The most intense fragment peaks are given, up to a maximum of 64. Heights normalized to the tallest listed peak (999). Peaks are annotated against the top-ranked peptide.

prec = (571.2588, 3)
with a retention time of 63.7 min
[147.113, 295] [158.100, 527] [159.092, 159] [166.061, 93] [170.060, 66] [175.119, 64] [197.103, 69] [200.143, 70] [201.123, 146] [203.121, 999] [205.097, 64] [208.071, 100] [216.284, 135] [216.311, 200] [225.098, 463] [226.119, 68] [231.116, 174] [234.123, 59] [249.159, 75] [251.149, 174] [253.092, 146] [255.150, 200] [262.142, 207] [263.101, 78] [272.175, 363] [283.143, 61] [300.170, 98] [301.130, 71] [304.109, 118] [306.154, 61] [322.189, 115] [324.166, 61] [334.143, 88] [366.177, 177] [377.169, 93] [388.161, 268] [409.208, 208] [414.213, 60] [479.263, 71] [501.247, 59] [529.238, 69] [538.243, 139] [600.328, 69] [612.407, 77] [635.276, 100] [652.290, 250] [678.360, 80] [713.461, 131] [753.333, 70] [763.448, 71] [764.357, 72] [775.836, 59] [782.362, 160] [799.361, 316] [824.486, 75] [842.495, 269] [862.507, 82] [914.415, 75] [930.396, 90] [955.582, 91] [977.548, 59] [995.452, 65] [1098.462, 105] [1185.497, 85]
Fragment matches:
m/z 147.113: y1 +K
m/z 262.142: y2 +D
m/z 409.208: y3 +F
m/z 538.243: y4 +E
m/z 652.290: y5 +N
m/z 799.361: y6 +F
m/z 930.396: y7 +M
m/z 251.149: b2 +IH
m/z 366.177: b3 +D
m/z 479.263: b4 +L
m/z 782.362: b7 +SSE
m/z 635.276: y5-NH3
m/z 764.357: b7-H2O
Candidate sequences:
- IHDLSSEMFNEFDK, confident
Modified residues: none; Molecular formula: C75H110N18O26S; Precursor error: -0.8 ppm; Share of listed intensity explained: 24%; Backbone bonds with an ion: 10 of 13; Neutral mass: 1710.755 Da; Specificity: one end was not made by the enzyme; Order not shown by the fragments: I1-H2, S5-E7

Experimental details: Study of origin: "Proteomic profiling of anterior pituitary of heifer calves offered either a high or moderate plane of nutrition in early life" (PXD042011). The sample originates from Bos taurus. Sample details: material: anterior pituitary; time: 21 weeks of age. Proteins were subjected to digestion with trypsin. Spectra were recorded on Q Exactive HF using HCD fragmentation.